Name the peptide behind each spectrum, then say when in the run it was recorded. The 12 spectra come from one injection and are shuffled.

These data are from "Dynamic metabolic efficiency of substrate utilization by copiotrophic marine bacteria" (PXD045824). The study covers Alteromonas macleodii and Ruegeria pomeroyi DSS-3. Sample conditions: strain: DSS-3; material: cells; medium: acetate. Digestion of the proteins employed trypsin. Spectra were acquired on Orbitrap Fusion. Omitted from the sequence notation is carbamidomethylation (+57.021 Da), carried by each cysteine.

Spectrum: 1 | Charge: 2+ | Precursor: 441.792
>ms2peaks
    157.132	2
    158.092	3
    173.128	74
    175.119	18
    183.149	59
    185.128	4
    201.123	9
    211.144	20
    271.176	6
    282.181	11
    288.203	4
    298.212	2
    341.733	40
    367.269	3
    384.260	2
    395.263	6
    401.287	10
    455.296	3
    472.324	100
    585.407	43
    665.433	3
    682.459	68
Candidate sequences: {"SLPIALLR": "99%"}
Fragment assignments:
- internal IA-CO, 157.132
- y1-NH3, 158.092
- a2, 173.128
- y1, 175.119
- internal LP-CO, 183.149
- internal IA, 185.128
- b2, 201.123
- internal LP, 211.144
- y2-NH3, 271.176
- internal PIA, 282.181
- y2, 288.203
- internal IAL, 298.212
- y6++, 341.733
- y3-NH3, 384.260
- internal LPIA, 395.263
- y3, 401.287
- y4-NH3, 455.296
- y4, 472.324
- y5, 585.407
- y6-NH3, 665.433
- y6, 682.459
Eluted at 99.0 min

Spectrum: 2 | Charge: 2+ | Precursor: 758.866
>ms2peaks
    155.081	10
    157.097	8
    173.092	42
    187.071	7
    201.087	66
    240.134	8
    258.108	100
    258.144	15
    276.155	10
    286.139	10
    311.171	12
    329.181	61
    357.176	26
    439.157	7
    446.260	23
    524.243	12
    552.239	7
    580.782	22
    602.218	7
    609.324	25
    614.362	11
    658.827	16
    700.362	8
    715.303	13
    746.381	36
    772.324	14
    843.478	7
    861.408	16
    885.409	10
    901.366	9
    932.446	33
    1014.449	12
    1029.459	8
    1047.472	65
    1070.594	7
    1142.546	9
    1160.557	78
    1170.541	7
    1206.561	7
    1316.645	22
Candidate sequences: {"AEGVLDADHYGLEK": "99%"}
Fragment assignments:
- internal GV, 157.097
- a2, 173.092
- internal EG, 187.071
- b2, 201.087
- b3, 258.108
- y2-H2O, 258.144
- y2, 276.155
- internal EGV, 286.139
- a4, 329.181
- b4, 357.176
- internal DADH, 439.157
- y4, 446.260
- y9++, 524.243
- y10++, 580.782
- y5, 609.324
- y12++, 658.827
- y6, 746.381
- y7, 861.408
- y8, 932.446
- y9-H2O, 1029.459
- y9, 1047.472
- y10-H2O, 1142.546
- y10, 1160.557
- y12, 1316.645
Eluted at 72.3 min

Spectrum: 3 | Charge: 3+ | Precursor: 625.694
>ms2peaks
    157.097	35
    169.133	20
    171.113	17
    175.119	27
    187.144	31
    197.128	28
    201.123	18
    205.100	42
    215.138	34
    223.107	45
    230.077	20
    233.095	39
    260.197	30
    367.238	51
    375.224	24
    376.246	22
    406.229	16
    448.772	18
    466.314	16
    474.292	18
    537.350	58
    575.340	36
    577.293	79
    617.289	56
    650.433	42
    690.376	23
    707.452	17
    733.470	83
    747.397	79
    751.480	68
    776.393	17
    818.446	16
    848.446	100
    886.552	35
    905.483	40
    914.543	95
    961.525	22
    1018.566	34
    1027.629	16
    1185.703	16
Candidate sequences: {"RVPIALTYITGIGNTSAK": "99%"}
Fragment assignments:
- internal VP-CO, 169.133
- internal GI, 171.113
- internal LT-CO, 187.144
- internal VP, 197.128
- y2-NH3, 201.123
- internal LT, 215.138
- b7-H2O++, 367.238
- b7++, 376.246
- y4, 406.229
- b8-H2O++, 448.772
- b4, 466.314
- b5, 537.350
- y6, 577.293
- b6, 650.433
- y7, 690.376
- b7-H2O, 733.470
- y8, 747.397
- b7, 751.480
- y9, 848.446
- a8, 886.552
- b8, 914.543
- y10, 961.525
- b9, 1027.629
- b11, 1185.703
Eluted at 105.1 min

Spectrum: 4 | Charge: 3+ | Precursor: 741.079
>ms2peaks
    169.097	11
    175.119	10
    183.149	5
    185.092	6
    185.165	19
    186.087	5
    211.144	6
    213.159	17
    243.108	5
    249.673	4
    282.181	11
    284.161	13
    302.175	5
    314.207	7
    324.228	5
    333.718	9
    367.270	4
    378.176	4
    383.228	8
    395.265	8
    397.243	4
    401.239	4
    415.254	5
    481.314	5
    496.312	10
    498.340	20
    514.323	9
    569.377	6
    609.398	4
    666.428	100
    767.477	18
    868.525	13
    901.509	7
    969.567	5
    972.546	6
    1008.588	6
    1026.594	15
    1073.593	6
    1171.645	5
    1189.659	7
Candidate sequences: {"VLTSLIGQGYYGTTTPAPILR": "99%"}
Fragment assignments:
- internal PA, 169.097
- y1, 175.119
- internal PI-CO, 183.149
- a2, 185.165
- internal GQ, 186.087
- internal PI, 211.144
- b2, 213.159
- internal GQG, 243.108
- y4++, 249.673
- internal API, 282.181
- b3, 314.207
- internal PIL, 324.228
- y6++, 333.718
- b4-H2O, 383.228
- internal APIL, 395.265
- b4, 401.239
- internal LTSL, 415.254
- y4-NH3, 481.314
- b5-H2O, 496.312
- y4, 498.340
- b5, 514.323
- y5, 569.377
- b6-H2O, 609.398
- y6, 666.428
- y7, 767.477
- y8, 868.525
- y9, 969.567
- y10-H2O, 1008.588
- y10, 1026.594
- y11-H2O, 1171.645
- y11, 1189.659
Eluted at 113.0 min

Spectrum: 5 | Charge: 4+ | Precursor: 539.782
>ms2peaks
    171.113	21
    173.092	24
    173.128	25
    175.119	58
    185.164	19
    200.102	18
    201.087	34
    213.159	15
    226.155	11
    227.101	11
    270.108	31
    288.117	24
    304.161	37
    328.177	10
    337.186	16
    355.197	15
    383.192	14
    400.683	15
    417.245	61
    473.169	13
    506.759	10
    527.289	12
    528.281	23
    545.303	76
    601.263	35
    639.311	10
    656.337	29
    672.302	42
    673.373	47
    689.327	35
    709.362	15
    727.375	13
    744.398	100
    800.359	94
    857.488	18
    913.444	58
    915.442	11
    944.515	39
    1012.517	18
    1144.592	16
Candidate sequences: {"KPEMDAQLVAESIAQQLER": "99%"}
Fragment assignments:
- internal VA, 171.113
- internal AE-CO, 173.092
- y1, 175.119
- internal LV-CO, 185.164
- internal AQ, 200.102
- internal AE, 201.087
- internal LV, 213.159
- b2, 226.155
- internal PE, 227.101
- internal AES-H2O, 270.108
- internal AES, 288.117
- y2, 304.161
- y5-H2O++, 328.177
- y5++, 337.186
- b3, 355.197
- b7++, 400.683
- y3, 417.245
- internal PEMD, 473.169
- b9++, 506.759
- y4-H2O, 527.289
- y4-NH3, 528.281
- y4, 545.303
- b5, 601.263
- y5-NH3, 656.337
- b6, 672.302
- y6-NH3, 727.375
- y6, 744.398
- b7, 800.359
- y7, 857.488
- b8, 913.444
- y8, 944.515
- b9, 1012.517
- y10, 1144.592
Eluted at 123.5 min

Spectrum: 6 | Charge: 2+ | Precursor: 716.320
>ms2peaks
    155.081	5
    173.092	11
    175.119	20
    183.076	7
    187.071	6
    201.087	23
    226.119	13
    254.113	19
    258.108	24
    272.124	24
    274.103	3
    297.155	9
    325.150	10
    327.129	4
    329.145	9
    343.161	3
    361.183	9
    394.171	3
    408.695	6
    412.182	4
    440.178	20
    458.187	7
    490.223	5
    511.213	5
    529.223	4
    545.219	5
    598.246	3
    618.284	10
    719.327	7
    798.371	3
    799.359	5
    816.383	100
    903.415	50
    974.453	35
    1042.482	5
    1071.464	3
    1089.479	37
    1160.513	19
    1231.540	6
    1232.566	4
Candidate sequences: {"EAAADASPTGAEADR": "99%"}
Fragment assignments:
- a2, 173.092
- y1, 175.119
- b2-H2O, 183.076
- internal AD, 187.071
- b2, 201.087
- b3-H2O, 254.113
- internal AAD, 258.108
- b3, 272.124
- internal DAS, 274.103
- b4-H2O, 325.150
- internal AAAD, 329.145
- b4, 343.161
- y3, 361.183
- y8++, 408.695
- b5-H2O, 440.178
- b5, 458.187
- y4, 490.223
- b6-H2O, 511.213
- b6, 529.223
- b7-H2O, 598.246
- y6, 618.284
- y7, 719.327
- y8-H2O, 798.371
- y8-NH3, 799.359
- y8, 816.383
- y9, 903.415
- y10, 974.453
- b12, 1071.464
- y11, 1089.479
- y12, 1160.513
- y13, 1231.540
Eluted at 37.4 min

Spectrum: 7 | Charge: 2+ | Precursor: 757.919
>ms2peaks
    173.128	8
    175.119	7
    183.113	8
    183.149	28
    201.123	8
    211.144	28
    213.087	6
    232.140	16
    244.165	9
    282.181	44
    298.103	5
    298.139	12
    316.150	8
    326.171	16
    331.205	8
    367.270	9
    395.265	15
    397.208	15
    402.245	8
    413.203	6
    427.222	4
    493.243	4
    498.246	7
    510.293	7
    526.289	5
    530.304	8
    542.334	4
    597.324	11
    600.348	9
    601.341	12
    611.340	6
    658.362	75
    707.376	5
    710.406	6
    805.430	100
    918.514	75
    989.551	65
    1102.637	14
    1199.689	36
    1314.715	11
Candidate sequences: {"VTDPLALFGAQAVGR": "99%"}
Fragment assignments:
- a2, 173.128
- y1, 175.119
- b2-H2O, 183.113
- internal PL-CO, 183.149
- b2, 201.123
- internal PL, 211.144
- internal DP, 213.087
- y2, 232.140
- internal PLA, 282.181
- b3-H2O, 298.139
- b3, 316.150
- internal DPL, 326.171
- y3, 331.205
- internal PLAL, 395.265
- internal DPLA, 397.208
- y4, 402.245
- b4, 413.203
- b5, 526.289
- y5, 530.304
- internal PLALF, 542.334
- b6, 597.324
- y12++, 600.348
- y6, 601.341
- y7, 658.362
- b7, 710.406
- y8, 805.430
- y9, 918.514
- y10, 989.551
- y11, 1102.637
- y12, 1199.689
- y13, 1314.715
Eluted at 117.4 min

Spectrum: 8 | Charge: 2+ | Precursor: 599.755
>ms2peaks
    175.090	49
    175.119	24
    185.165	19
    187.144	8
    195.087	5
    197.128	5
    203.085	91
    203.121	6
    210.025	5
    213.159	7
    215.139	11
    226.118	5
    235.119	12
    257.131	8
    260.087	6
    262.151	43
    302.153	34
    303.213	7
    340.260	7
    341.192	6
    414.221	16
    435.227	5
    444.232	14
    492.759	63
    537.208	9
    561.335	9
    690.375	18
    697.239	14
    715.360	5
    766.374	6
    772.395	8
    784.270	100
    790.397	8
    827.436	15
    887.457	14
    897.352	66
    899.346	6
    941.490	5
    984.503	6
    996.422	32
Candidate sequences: {"AMVISCCDSR": "99%"}
Fragment assignments:
- a2, 175.090
- y1, 175.119
- internal VI-CO, 185.165
- b2, 203.085
- internal VI, 213.159
- y2, 262.151
- b3, 302.153
- y4, 537.208
- y5, 697.239
- y6, 784.270
- y7, 897.352
- y8, 996.422
Eluted at 50.0 min

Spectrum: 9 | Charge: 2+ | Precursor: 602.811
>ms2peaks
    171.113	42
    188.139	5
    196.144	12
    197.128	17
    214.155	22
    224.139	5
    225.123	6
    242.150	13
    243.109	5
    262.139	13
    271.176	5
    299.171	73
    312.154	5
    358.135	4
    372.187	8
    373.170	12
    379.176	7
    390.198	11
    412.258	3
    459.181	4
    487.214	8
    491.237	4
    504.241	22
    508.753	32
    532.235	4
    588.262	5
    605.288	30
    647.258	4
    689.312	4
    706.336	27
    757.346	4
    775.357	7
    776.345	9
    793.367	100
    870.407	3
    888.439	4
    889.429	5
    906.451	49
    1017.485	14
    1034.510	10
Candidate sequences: {"GIQISTTNQDK": "99%"}
Fragment assignments:
- b2, 171.113
- internal IQ-CO, 214.155
- internal IQ, 242.150
- internal NQ, 243.109
- y2, 262.139
- a3, 271.176
- b3, 299.171
- internal NQD, 358.135
- y3-H2O, 372.187
- y3-NH3, 373.170
- y3, 390.198
- b4, 412.258
- internal TNQD, 459.181
- y4-NH3, 487.214
- y4, 504.241
- y9-H2O++, 508.753
- y5-NH3, 588.262
- y5, 605.288
- y6-NH3, 689.312
- y6, 706.336
- y7-H2O, 775.357
- y7-NH3, 776.345
- y7, 793.367
- y8-H2O, 888.439
- y8-NH3, 889.429
- y8, 906.451
- y9-NH3, 1017.485
- y9, 1034.510
Eluted at 45.4 min

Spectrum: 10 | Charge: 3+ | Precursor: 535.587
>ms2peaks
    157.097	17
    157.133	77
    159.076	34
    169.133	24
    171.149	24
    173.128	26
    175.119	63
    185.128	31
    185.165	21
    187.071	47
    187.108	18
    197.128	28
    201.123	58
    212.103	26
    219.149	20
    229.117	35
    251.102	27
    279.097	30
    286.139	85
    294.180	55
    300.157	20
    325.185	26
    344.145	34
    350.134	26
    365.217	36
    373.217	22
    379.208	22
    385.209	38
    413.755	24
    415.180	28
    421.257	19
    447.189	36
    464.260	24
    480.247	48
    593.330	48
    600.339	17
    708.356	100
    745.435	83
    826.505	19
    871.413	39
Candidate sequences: {"ADVVADYYDLDAFK": "99%"}
Fragment assignments:
- a2, 159.076
- b2, 187.071
- b3, 286.139
- y2, 294.180
- internal LDA, 300.157
- internal DLD, 344.145
- internal ADY, 350.134
- y3, 365.217
- b4, 385.209
- internal DLDA, 415.180
- y4, 480.247
- y5, 593.330
- y6, 708.356
- y7, 871.413
Eluted at 109.3 min

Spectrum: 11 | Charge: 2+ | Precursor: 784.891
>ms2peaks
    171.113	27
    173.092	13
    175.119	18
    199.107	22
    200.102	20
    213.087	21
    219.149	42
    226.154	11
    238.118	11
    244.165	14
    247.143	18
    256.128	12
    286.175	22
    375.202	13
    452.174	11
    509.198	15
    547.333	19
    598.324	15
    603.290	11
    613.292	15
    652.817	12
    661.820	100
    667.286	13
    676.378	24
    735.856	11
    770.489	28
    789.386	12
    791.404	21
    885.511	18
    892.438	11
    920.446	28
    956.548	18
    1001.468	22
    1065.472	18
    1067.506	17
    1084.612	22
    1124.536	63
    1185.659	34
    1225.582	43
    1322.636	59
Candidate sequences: {"VFPTGFEDEFRPK": "99%"}
Fragment assignments:
- internal PT-CO, 171.113
- internal PT, 199.107
- a2, 219.149
- y2-H2O, 226.154
- internal PTG-H2O, 238.118
- y2, 244.165
- b2, 247.143
- internal PTG, 256.128
- y4, 547.333
- y10++, 613.292
- y11-H2O++, 652.817
- y11++, 661.820
- y5, 676.378
- y6, 791.404
- y7, 920.446
- y8, 1067.506
- y9, 1124.536
- y10, 1225.582
- y11, 1322.636
Eluted at 94.8 min

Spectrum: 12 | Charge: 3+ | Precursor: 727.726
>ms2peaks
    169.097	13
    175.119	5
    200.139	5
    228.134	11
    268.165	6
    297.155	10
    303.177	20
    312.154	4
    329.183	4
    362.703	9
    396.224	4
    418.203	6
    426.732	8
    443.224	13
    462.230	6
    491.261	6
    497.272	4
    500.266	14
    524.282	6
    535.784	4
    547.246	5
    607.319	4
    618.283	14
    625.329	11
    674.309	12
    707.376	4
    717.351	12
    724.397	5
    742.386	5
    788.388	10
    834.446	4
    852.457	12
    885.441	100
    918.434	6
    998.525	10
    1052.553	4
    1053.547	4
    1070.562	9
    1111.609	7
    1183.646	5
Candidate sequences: {"QVTPAQVQFALLPAVAEDAGR": "99%"}
Fragment assignments:
- internal PA, 169.097
- y1, 175.119
- a2, 200.139
- b2, 228.134
- internal PAV, 268.165
- internal PAQ, 297.155
- y3, 303.177
- b3-NH3, 312.154
- b3, 329.183
- internal PAQV, 396.224
- y4, 418.203
- y9++, 443.224
- b5, 497.272
- internal PAQVQ, 524.282
- y5, 547.246
- b6-H2O, 607.319
- y6, 618.283
- b6, 625.329
- b7-NH3, 707.376
- y7, 717.351
- b7, 724.397
- y8, 788.388
- b8-H2O, 834.446
- b8, 852.457
- y9, 885.441
- y10, 998.525
- b10-H2O, 1052.553
- b10, 1070.562
- y11, 1111.609
- b11, 1183.646
Eluted at 119.6 min